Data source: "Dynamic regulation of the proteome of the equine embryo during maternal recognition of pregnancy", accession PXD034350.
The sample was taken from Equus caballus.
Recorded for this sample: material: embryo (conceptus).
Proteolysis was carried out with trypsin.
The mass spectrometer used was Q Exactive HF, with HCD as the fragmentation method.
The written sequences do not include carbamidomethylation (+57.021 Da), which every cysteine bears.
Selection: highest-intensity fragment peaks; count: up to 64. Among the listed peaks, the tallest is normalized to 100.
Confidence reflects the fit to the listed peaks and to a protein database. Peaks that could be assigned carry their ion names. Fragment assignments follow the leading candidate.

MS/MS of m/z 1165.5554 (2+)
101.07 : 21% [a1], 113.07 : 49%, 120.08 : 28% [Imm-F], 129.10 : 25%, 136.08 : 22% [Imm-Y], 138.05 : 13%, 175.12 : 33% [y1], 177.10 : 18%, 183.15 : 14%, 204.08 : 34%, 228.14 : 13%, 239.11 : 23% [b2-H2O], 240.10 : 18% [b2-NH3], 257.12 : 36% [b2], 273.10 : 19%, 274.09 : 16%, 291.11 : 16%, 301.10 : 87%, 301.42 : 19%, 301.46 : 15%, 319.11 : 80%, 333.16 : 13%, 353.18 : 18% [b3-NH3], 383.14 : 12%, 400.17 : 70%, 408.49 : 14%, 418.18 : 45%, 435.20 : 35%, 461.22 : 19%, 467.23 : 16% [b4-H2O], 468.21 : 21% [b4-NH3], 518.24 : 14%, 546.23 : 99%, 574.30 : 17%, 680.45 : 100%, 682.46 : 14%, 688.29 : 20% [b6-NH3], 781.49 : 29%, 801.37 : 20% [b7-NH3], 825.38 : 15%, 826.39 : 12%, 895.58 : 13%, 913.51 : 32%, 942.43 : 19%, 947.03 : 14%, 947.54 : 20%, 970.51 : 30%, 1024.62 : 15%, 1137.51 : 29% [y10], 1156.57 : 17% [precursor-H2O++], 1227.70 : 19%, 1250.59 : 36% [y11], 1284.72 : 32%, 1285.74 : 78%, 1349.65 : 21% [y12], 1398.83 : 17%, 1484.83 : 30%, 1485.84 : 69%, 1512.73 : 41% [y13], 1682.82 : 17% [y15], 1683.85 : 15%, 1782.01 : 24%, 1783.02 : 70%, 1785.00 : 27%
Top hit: QQLDYGIYVINQAGEAMFNR (prob. 90%)
Modified residues: none; Precursor mass error: -8.5 ppm; Intensity explained: 23%; Taxon: Equus caballus; Observed mass: 2329.096 Da